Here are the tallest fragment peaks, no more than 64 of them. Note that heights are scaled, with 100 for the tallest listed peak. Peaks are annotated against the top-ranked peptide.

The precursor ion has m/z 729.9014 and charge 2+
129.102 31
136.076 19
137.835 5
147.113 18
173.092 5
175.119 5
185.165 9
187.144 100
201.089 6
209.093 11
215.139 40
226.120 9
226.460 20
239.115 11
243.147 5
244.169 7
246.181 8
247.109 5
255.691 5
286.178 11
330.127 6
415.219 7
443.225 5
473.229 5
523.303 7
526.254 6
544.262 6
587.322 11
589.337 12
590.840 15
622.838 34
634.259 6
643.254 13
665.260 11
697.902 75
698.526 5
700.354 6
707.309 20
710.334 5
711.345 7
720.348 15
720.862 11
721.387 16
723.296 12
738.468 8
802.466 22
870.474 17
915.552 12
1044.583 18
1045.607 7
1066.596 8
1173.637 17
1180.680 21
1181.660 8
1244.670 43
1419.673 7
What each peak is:
  129.102 y1-H2O
  147.113 y1
  173.092 internal AE-CO
  187.144 a2
  201.089 internal AE
  215.139 b2
  246.181 y2
  286.178 b3
  415.219 b4
  526.254 b5-H2O
  544.262 b5
  587.322 y10++
  589.337 y5
  590.840 y11-CH4SO++
  622.838 y11++
  697.902 precursor-CH4SO++
  721.387 precursor-NH3++
  738.468 y7-CH4SO
  802.466 y7
  870.474 b8
  915.552 y8
  1044.583 y9
  1066.596 b10
  1173.637 y10
  1244.670 y11
Top hit: TIAEEIGRPVM[Oxidation]VK [99%]
Monoisotopic mass: 1457.7912 Da | Share of listed intensity explained: 65% | Bond coverage: 9 of 12 | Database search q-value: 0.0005 | Order not fixed by the main ion series: T1-I2, G7-R8, P9-V10

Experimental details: Recorded for this sample: organism: Mycobacterium smegmatis; material: cell lysate immunoprecipitate; treatment: anti-FLAG pull-down; time: 12 h growth. Peptides were generated by digestion with trypsin. Mass spectrometer: orbitrap. Fragmentation method: HCD.